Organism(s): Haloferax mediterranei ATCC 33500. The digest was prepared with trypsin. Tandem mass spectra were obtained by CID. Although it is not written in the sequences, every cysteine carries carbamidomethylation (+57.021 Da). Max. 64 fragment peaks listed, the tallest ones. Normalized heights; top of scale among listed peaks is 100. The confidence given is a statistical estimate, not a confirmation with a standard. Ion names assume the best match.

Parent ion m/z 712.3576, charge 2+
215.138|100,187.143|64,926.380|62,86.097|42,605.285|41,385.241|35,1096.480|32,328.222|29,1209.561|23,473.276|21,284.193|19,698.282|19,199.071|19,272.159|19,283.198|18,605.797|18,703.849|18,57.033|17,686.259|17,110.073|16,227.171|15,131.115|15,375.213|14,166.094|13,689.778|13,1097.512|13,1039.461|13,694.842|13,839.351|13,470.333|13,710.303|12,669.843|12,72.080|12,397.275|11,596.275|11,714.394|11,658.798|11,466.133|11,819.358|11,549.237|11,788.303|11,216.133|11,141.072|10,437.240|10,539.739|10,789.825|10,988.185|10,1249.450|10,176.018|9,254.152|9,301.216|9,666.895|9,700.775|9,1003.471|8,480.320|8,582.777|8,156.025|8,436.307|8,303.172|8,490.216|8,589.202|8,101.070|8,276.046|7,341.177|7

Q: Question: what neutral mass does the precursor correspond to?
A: 1422.701 Da, the result of (m/z minus 1.00728) times 2.

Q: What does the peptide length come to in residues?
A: It has 13 residues.

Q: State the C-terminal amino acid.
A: R (arginine).

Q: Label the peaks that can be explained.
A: 215.14 (b(2)) | 187.14 (a(2)) | 926.38 (y(8)) | 86.10 (L/I immonium) | 605.29 (y(11)^2) | 385.24 (b(4)) | 1096.48 (y(10)) | 328.22 (b(3)) | 1209.56 (y(11)) | 284.19 (int(LLG)) | 1039.46 (y(9)) | 839.35 (y(7)) | 710.30 (y(6)) | 397.28 (int(LLGL)) | 596.28 (y(11)-18^2) | 714.39 (b(7)) | 539.74 (y(10)-18^2) | 480.32 (b(5)-18) | 490.22 (y(4))

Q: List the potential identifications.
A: TLLGLSEGYDEAR 99%

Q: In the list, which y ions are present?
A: y4, y6, y7, y8, y9, y10 and y11.

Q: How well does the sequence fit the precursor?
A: Calculated m/z 712.3568 implies an error of +1.1 ppm.

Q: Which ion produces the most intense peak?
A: The annotation at m/z 215.138 is b(2), which stands for the first 2 residues (TL), charge 1+.